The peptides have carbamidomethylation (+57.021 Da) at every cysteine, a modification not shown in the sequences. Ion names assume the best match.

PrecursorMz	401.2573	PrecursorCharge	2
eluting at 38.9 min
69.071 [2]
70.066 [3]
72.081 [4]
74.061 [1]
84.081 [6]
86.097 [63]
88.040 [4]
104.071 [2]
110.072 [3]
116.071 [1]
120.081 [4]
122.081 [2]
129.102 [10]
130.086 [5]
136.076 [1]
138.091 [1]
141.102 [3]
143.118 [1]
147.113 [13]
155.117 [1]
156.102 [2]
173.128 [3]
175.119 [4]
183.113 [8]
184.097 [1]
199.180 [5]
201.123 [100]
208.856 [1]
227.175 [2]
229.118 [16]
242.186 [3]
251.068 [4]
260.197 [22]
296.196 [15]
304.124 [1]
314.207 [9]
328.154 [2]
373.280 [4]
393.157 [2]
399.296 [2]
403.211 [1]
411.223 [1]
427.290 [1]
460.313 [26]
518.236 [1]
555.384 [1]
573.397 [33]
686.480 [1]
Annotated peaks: y1 +K (147.113), y2 +L (260.197), y3 +I (373.280), y4 +S (460.313), y5 +I (573.397), y6 +L (686.480), b2 +DL (229.118), y1-H2O (129.102), y1-NH3 (130.086), y2-H2O (242.186), y5-H2O (555.384), b4-H2O (411.223), a1 (88.040), a2 (201.123), a3 (314.207), LI-CO internal (199.180), LI internal (227.175), LISI internal (427.290), K-NH3 immonium (84.081), L/I immonium (86.097)
Sequence: DLISILK, 0.95
Modifications: none | Chemical formula: C37H68N8O11 | Calculated mass: 800.5008 Da | Precursor mass error: -0.9 ppm | Share of listed intensity explained: 81% | Order not shown by the fragments: none

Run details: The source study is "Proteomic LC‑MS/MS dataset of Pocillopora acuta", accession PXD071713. The sample was prepared from Pocillopora acuta. The study asks which coral proteins change at the onset of metamorphosis, from swimming planula to the metamorphosis-committed settler (stage 4). Pools of larvae from distinct brooding Pocillopora acuta parent colonies were sampled at both stages to consider maternal carry-over effects. Digestion was done with trypsin. Spectra were acquired by HCD fragmentation; the instrument was Q Exactive HF.